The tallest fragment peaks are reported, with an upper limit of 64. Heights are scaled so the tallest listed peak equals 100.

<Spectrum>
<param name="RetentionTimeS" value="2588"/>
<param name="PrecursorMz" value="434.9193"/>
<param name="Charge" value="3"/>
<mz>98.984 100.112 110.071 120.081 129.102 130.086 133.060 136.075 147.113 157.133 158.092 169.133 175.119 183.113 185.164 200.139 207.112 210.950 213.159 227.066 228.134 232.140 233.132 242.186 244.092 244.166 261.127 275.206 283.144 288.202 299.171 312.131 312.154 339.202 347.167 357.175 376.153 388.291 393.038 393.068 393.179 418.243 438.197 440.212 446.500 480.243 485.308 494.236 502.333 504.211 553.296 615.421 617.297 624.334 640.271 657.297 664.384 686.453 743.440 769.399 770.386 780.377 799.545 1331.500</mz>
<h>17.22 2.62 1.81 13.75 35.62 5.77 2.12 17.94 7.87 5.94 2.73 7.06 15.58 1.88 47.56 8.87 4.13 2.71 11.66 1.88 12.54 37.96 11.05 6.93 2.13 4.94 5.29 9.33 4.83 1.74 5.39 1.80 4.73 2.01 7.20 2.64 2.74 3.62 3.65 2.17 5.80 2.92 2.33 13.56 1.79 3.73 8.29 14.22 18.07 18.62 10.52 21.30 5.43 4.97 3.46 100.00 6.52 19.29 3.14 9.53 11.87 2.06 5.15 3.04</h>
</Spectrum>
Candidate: M[+15.9949]LDQLALNLKK (prob. 0.99)
Formula: C57H103N15O17S
Monoisotopic mass: 1301.7377 Da
Precursor error: -1.3 ppm
Share of listed intensity explained: 34%
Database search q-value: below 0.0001
Source protein: Putative titin (G4V6G9)
Position in protein: 734-744
Fragment ions: 129.102 (y(1)-H2O), 130.086 (y(1)-NH3), 147.113 (y(1)), 233.132 (a(2)), 261.127 (b(2)), 275.206 (y(2)), 299.171 (internal ALN), 312.154 (b(3)-CH4SO), 357.175 (internal LDQ), 376.153 (b(3)), 388.291 (y(3)), 440.212 (b(4)-CH4SO), 485.308 (y(4)-NH3), 502.333 (y(4)), 504.211 (b(4)), 553.296 (b(5)-CH4SO), 615.421 (y(5)), 617.297 (b(5)), 624.334 (b(6)-CH4SO), 686.453 (y(6)), 799.545 (y(7))
Likely co-fragmented peptide: VIYFDGR (2+, m/z 435.23): 175.119 (y(1)), 213.159 (b(2)), 232.140 (y(2)), 347.167 (y(3)), 494.236 (y(4)), 657.297 (y(5)), 770.386 (y(6))

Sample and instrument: The sample was taken from Schistosoma mansoni. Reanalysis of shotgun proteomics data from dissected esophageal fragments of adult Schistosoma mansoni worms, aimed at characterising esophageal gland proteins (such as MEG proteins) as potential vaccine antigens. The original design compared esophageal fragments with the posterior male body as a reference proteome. Sample conditions: material: esophageal fragment of adult worm; time: adult, 45 days after mouse infection. Digestion: trypsin. Run on Q Exactive HF.